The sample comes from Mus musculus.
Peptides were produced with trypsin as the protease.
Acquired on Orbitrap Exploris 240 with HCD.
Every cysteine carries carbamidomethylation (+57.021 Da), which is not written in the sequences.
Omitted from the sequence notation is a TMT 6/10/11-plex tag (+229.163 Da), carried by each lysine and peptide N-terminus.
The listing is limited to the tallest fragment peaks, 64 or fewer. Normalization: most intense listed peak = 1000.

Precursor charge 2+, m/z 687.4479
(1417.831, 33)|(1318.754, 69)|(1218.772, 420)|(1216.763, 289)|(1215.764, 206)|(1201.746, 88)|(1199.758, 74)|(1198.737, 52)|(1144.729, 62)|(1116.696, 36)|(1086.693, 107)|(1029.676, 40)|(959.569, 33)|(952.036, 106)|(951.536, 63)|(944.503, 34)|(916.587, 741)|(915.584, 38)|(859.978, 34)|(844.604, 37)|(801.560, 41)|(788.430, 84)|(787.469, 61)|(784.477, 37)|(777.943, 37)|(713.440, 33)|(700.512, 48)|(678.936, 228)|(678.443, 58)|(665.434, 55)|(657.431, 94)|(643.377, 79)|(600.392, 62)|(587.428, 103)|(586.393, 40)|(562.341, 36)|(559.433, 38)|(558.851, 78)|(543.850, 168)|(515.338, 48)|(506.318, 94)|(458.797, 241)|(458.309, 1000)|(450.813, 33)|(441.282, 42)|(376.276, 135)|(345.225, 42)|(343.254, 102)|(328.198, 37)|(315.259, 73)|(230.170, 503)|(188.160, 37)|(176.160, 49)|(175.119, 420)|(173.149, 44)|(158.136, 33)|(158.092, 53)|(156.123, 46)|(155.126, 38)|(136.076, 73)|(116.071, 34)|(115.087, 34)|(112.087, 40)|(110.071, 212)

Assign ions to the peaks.
175.119 [y1]; 345.225 [y3]; 458.309 [y4]; 787.469 [y7]; 587.428 [b1]; 700.512 [b2]; 801.560 [b3]; 916.587 [b4]; 458.797 [b4^2]; 1029.676 [b5]; 515.338 [b5^2]; 1086.693 [b6]; 543.850 [b6^2]; 600.392 [b7^2]; 158.092 [y1-17]; 328.198 [y3-17]; 441.282 [y4-17]; 559.433 [a1]; 678.443 [precursor-18^2]; 678.936 [precursor-17^2]; 112.087 [imm. R-17]; 230.170 [intact tag]

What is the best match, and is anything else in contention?
KLTDIGIR
Confidence in the match: high, 99%
Also possible: nothing close

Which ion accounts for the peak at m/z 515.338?
Ion: b5^2. m/z: 515.338. Corresponds to the first 5 residues (KLTDI), charge 2+.